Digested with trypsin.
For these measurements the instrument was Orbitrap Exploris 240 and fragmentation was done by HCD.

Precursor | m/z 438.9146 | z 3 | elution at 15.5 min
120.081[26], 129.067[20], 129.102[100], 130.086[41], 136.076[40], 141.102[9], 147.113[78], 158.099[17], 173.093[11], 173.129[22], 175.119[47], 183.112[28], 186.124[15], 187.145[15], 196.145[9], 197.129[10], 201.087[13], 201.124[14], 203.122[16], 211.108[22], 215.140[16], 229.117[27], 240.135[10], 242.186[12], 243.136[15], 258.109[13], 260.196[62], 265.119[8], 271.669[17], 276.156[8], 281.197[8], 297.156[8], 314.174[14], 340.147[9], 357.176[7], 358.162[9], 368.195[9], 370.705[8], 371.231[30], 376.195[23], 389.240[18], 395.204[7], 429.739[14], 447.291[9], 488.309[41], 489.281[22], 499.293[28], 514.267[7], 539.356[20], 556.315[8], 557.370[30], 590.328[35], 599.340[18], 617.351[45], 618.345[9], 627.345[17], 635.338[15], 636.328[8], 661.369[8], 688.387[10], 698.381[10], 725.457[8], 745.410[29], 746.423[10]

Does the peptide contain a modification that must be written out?
No modifications to list.

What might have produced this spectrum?
KQQLEAEVELK
Conf.: 0.99
Other contenders: -

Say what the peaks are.
129.10 = y1-18 | 147.11 = y1 | 260.20 = y2 | 617.35 = y5 | 130.09 = y1-17 | 488.31 = y4 | 371.23 = y3-18 | 599.34 = y5-18 | 389.24 = y3 | 627.35 = b5 | 314.17 = b5^2 | 242.19 = y2-18 | 698.38 = b6 | 240.14 = b2-17 | 688.39 = y6 | 358.16 = int(EVE) | 368.20 = b3-17 | 340.15 = int(EVE-18)

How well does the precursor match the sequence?
Theory gives m/z 438.9136; the error is then +2.2 ppm.

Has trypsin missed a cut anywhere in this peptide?
Missed cleavages: 1; C-terminal to K1.

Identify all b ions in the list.
b5 and b6.

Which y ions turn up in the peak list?
y1, y2, y3, y4, y5 and y6.